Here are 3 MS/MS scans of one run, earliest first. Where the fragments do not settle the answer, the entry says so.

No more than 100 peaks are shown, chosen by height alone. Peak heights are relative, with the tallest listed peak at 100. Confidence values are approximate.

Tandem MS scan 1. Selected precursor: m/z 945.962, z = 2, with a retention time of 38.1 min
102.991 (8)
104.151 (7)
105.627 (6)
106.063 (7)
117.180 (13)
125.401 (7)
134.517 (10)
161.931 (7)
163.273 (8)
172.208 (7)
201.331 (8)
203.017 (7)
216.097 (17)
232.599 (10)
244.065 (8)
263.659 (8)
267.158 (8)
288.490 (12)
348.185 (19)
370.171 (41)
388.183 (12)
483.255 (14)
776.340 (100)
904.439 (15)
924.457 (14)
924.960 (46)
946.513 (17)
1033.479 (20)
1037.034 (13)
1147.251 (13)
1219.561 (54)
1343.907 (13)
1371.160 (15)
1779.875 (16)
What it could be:
1. NTATIK(ac)WEKPESDGGSK with an M+1 precursor | fairly high
PTMs: acetylation on K6; Share of listed intensity explained: 50%; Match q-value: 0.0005; Protein: Titin (Ttn, A2ASS6); Order not shown by the fragments: N1-T2, A3-T4, I5-K6, P10-D13, G14-K17
Identified fragments:
y4+ 348.185
y8+ 776.340
y9+ 904.439
y10+ 1033.479
y11+ 1219.561
b2+ 216.097
b4+ 388.183
b4-H2O+ 370.171
b5-H2O+ 483.255

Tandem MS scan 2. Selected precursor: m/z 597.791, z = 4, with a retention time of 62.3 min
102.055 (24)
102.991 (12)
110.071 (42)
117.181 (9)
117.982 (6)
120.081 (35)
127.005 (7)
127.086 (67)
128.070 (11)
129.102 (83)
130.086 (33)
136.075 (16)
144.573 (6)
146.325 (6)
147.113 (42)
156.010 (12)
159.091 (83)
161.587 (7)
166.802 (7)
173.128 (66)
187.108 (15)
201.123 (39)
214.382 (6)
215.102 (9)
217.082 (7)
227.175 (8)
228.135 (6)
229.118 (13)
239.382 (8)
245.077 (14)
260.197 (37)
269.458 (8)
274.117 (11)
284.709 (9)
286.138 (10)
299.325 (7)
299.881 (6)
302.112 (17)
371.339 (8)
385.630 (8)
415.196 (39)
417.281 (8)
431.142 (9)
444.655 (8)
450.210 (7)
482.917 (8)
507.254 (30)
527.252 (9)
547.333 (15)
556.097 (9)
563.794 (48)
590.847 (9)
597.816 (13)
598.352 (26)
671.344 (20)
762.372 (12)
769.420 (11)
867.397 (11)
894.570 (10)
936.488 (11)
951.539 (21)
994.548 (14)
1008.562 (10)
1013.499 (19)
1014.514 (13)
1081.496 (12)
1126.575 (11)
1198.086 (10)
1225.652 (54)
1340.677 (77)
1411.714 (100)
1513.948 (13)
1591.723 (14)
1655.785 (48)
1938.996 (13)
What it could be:
1. IDWFK(ac)DEADVLEDDRTHIK with an M+1 precursor | high
PTMs: acetylation on K5; Share of listed intensity explained: 62%; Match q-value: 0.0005; Protein: Titin (Ttn, A2ASS6); Order not shown by the fragments: I1-D2, F4-K5, D6-E7, E12-H17
Identified fragments:
y1+ 147.113
y2+ 260.197
y8+ 1013.499
y8++ 507.254
y9+ 1126.575
y9++ 563.794
y10+ 1225.652
y11+ 1340.677
y12+ 1411.714
y14+ 1655.785
b2+ 229.118
b3+ 415.196
y1-H2O+ 129.102
y1-NH3+ 130.086
y13-NH3++ 762.372
a2+ 201.123
int. DV-CO 187.108
int. DV 215.102
int. DE-CO 217.082
int. DE 245.077
int. DW-CO 274.117
int. K(ac)D 286.138
int. DW 302.112
int. DEAD 431.142
imm E 102.055
imm H 110.071
imm F 120.081
imm W 159.091

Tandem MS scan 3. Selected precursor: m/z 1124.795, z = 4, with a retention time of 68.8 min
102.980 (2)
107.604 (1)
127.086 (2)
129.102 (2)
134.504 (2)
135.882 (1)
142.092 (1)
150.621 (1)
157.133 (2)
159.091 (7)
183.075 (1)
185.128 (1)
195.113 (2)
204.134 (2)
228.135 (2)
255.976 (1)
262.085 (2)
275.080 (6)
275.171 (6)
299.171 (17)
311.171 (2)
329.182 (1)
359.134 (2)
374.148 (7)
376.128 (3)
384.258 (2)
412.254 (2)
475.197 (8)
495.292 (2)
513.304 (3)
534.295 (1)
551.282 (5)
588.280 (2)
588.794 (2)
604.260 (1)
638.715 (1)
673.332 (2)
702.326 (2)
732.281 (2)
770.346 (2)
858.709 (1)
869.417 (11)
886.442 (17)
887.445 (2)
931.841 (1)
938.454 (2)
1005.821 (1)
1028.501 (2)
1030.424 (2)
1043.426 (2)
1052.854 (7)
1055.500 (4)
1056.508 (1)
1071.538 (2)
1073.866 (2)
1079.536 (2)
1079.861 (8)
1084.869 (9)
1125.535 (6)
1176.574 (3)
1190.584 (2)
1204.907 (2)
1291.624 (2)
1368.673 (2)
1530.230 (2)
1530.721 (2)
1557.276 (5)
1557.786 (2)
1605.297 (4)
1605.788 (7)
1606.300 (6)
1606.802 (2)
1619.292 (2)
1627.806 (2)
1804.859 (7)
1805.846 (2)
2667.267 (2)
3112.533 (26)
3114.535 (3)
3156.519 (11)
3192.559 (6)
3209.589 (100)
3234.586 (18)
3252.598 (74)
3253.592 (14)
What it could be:
1. ALNLTC(cam)NVWGDPPPEVSWLK(ac)NEKPLTSDDHC(cam)SLKFEAGK with an M+1 precursor | low
2. ALNLTC(cam)NVWGDPPPEVSWLKNEK(ac)PLTSDDHC(cam)SLKFEAGK with an M+1 precursor | low
Protein: Myomesin-1 (Myom1, Q62234)
Identified fragments, assuming the first:
y2+ 204.134
y3+ 275.171
y5+ 551.282
y10+ 1176.574
y10++ 588.794
y16+ 1804.859
b2+ 185.128
b3+ 299.171
b4+ 412.254
b5+ 513.304
b6+ 673.332
b8+ 886.442
y1-H2O+ 129.102
y28-NH3+ 3234.586
b5-H2O+ 495.292
b7-NH3+ 770.346
b8-NH3+ 869.417
b9-NH3+ 1055.500
a2+ 157.133
a4+ 384.258
int. NLT-H2O 311.171
int. NLT 329.182
int. WGD 359.134
int. C(cam)NV 374.148
int. TC(cam)N 376.128
int. TC(cam)NV 475.197
imm W 159.091
b8+ iso1 887.445
b9-NH3+ iso1 1056.508

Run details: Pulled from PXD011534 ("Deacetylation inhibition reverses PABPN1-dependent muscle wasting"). Source organism: Mus musculus. Recorded for this sample: genotype: PABPN1 knockdown (shRNA); extract: acetyl-lysine peptide enrichment. Digestion enzyme: trypsin. Which instrument? Q Exactive.